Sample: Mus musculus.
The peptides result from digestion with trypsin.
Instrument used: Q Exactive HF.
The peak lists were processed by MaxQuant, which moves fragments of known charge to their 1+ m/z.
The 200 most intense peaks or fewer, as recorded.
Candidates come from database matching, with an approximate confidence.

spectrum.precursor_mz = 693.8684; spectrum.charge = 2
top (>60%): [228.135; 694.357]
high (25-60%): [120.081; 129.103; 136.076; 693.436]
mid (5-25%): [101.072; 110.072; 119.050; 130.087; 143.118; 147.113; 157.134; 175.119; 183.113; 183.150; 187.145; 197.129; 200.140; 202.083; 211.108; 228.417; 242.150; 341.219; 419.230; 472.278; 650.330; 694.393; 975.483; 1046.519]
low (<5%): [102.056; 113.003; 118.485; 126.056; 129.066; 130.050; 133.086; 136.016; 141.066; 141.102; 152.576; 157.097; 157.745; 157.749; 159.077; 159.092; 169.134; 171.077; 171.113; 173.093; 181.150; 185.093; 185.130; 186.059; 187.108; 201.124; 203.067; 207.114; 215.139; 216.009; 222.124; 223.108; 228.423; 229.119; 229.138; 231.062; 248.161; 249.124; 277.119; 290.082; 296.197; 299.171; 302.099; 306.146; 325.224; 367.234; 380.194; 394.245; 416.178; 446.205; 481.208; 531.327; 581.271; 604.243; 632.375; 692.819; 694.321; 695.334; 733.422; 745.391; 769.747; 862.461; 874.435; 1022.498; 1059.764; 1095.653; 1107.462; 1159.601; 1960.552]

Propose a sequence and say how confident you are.
LNIATEC[+57.0215]LPLDK
How sure: secure, 99%

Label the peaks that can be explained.
147.113: y1+, 472.278: y4+, 745.391: y6+, 874.435: y7+, 975.483: y8+, 1046.519: y9+, 1159.601: y10+, 228.135: b2+, 341.219: b3+, 129.103: y1-H2O+, 130.087: y1-NH3+, 211.108: b2-NH3+, 394.245: b4-H2O+, 200.140: a2+, 299.171: NIA internal, 102.056: imm E

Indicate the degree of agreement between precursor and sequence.
-0.1 ppm, based on a calculated m/z of 693.8685.

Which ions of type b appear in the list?
b2 and b3.